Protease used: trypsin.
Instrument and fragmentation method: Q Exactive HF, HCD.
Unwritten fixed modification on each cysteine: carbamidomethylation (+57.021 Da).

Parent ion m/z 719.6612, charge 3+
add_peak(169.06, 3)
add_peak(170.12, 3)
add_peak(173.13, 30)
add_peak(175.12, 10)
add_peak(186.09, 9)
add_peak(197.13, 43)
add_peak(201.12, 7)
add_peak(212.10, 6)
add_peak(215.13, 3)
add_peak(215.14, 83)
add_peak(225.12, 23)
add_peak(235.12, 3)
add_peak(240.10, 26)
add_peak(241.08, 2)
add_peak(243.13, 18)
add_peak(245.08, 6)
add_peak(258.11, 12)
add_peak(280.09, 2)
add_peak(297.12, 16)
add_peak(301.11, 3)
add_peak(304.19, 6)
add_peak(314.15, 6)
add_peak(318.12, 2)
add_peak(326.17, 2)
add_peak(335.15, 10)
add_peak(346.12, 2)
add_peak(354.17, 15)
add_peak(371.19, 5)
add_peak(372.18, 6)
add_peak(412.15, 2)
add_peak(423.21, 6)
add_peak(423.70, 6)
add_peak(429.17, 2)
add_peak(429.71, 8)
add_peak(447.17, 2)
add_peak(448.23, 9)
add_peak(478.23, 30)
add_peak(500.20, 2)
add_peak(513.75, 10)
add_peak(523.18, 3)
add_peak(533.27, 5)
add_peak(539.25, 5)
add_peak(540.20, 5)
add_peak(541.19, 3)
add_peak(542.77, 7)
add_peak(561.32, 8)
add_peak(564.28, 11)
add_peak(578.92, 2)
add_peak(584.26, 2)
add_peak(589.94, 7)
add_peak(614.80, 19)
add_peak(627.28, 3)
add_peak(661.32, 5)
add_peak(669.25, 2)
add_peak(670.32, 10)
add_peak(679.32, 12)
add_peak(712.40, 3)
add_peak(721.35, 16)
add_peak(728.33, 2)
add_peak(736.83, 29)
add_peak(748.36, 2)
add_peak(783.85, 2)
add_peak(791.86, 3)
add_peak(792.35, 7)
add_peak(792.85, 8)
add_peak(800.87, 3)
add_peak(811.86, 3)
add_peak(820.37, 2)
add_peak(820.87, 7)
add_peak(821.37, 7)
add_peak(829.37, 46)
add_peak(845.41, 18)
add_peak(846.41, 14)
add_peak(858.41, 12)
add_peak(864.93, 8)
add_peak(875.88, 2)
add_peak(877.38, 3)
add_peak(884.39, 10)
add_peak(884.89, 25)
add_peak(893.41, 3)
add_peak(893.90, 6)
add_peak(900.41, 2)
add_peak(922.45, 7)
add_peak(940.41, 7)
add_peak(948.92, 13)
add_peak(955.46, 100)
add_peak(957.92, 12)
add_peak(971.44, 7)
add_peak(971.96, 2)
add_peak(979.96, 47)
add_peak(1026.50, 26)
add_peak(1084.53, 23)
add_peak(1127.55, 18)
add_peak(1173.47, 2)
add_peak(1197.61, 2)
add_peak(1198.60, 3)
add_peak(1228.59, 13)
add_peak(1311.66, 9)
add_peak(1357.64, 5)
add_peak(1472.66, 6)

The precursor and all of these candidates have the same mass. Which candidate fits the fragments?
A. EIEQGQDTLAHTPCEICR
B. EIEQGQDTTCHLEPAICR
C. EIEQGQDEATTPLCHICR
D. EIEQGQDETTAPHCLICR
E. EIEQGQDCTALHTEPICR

Answer: D, EIEQGQDETTAPHCLICR. Count of matched b and y ions: 13 for A, 13 for B, 19 for C, 25 for D and 14 for E.

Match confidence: 0.99
Fragment matches:
- y1, 175.12
- int. QG, 186.09
- a2, 215.14
- b2-H2O, 225.12
- int. PH, 235.12
- int. EQ-H2O, 240.10
- b2, 243.13
- int. DE, 245.08
- int. EQ, 258.11
- int. GQD, 301.11
- int. QGQ, 314.15
- y2-NH3, 318.12
- y2, 335.15
- int. DET, 346.12
- b3-H2O, 354.17
- int. IEQ, 371.19
- b3, 372.18
- y6++, 429.71
- int. DETT, 447.17
- y3, 448.23
- y7++, 478.23
- y8++, 513.75
- b5-H2O, 539.25
- y4, 561.32
- y9++, 564.28
- y10++, 614.80
- y11-H2O++, 670.32
- y11++, 679.32
- y5, 721.35
- y12-NH3++, 728.33
- y12++, 736.83
- y13-H2O++, 791.86
- y13-NH3++, 792.35
- y13-NH3++ 13C, 792.85
- y13++, 800.87
- y14-H2O++, 820.37
- y14-NH3++, 820.87
- y14-NH3++ 13C, 821.37
- y14++, 829.37
- y6, 858.41
- y15-H2O++, 884.39
- y15-NH3++, 884.89
- y15++, 893.41
- y15++ 13C, 893.90
- y16-H2O++, 948.92
- y7, 955.46
- y16++, 957.92
- y8, 1026.50
- y9, 1127.55
- y10, 1228.59
- y11, 1357.64
- y12, 1472.66